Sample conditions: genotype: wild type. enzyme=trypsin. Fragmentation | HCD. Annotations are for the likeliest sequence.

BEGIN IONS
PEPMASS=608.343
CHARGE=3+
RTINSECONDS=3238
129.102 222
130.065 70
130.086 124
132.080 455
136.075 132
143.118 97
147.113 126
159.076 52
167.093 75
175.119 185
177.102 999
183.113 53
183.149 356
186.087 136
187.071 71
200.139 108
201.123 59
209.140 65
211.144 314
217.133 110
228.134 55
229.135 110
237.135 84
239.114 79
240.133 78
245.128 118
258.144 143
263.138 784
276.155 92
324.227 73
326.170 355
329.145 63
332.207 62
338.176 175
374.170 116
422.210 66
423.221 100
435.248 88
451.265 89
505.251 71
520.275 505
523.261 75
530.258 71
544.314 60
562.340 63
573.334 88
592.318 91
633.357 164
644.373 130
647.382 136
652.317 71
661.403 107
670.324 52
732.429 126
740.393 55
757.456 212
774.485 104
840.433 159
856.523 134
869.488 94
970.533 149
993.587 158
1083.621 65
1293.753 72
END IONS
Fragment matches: 129.102 -> y1-H2O; 130.086 -> y1-NH3; 147.113 -> y1; 177.102 -> a1; 258.144 -> y2-H2O; 276.155 -> y2; 324.227 -> int(PLI); 326.170 -> int(PLD); 374.170 -> int(PFE); 423.221 -> y3; 435.248 -> y7 2+; 451.265 -> int(ITHV); 520.275 -> y4; 530.258 -> b4; 633.357 -> y5; 647.382 -> y11 2+; 661.403 -> int(PLITHV); 732.429 -> y6; 740.393 -> b6; 869.488 -> y7; 970.533 -> y8; 1083.621 -> y9; 1293.753 -> y11
Proposed sequence: (cam)-FPLDPLITHVLPFEK (tentative, 50%); FPLD(cam)PLITHVLPFEK (speculative, 10%)
Positional isomers that this scan does not fully resolve.
Measured neutral mass: 1822.007 Da